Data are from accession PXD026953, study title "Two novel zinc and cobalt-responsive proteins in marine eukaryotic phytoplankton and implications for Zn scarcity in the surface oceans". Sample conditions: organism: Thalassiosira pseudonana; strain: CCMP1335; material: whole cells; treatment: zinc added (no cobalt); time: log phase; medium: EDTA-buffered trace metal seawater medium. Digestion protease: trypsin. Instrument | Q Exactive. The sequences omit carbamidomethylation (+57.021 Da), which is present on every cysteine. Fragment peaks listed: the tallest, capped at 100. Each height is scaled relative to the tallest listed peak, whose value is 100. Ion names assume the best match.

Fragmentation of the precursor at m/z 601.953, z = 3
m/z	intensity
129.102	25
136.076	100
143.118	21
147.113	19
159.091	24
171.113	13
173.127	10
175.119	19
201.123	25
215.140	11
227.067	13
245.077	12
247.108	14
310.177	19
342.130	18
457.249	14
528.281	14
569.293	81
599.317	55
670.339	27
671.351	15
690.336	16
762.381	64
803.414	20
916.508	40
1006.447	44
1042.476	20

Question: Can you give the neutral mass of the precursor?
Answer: Using (m/z − 1.00728) × 3, the mass is 1802.837 Da.

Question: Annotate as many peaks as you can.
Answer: 136.076 immonium Y; 569.293 b5; 762.381 y6; 599.317 y5; 1006.447 y8; 670.339 b6; 129.102 y1-18; 201.123 internal VT; 1042.476 b9; 310.177 y2; 147.113 y1; 342.130 internal PED; 457.249 y3; 528.281 y4; 227.067 internal ED-18; 245.077 internal ED; 173.127 internal VT-28

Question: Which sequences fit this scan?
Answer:
  KPEDVTQDEYAAFYK	0.99

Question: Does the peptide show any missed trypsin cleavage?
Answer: Missed cleavages: none.

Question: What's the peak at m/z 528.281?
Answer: m/z 528.281 is y4: the last 4 residues (AFYK), charge 1+.